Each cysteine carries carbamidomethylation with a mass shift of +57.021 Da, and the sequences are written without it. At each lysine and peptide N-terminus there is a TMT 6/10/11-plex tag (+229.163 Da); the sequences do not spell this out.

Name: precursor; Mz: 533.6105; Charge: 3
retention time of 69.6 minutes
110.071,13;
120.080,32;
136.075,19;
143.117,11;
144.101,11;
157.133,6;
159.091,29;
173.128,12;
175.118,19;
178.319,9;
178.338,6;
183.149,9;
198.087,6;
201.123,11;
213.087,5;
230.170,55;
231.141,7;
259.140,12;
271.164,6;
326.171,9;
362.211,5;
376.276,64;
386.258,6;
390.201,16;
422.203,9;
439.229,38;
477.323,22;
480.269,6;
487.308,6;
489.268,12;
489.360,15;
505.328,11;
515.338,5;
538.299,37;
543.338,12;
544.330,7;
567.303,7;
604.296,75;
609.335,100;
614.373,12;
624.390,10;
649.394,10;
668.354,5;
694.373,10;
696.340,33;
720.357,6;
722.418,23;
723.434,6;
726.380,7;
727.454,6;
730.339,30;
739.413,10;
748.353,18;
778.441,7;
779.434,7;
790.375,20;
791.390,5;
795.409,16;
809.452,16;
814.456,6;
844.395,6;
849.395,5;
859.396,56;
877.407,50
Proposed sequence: CVDWSIAVYTR (high, 99%)
Theoretical neutral mass: 1597.8126 Da; Bond coverage: 9 of 10; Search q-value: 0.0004; Species: Homo sapiens; Observed mass: 1597.810 Da; Residues the ladder does not order: Y9-T10
Fragment assignments: y5 at 609.335, b3 at 604.296, b5-H2O at 859.396, tag ion at 230.170, b5 at 877.407, y3 at 439.229, y4 at 538.299, immonium W at 159.091, y6 at 722.418, b4 at 790.375, y1 at 175.118, immonium Y at 136.075, y7 at 809.452, b1 at 390.201, y2-NH3 at 259.140, int(SI-CO) at 173.128, b2 at 489.268, int(SI) at 201.123, y3-NH3 at 422.203

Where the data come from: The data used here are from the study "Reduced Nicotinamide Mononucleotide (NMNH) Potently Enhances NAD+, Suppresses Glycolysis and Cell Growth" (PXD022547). The analysed material came from Homo sapiens. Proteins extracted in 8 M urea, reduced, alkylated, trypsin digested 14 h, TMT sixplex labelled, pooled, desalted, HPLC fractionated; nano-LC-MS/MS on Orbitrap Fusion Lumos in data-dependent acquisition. The sample: material: cultured cells. The enzyme used for digestion was trypsin. Instrument used: Orbitrap Fusion Lumos. Fragmentation used: HCD.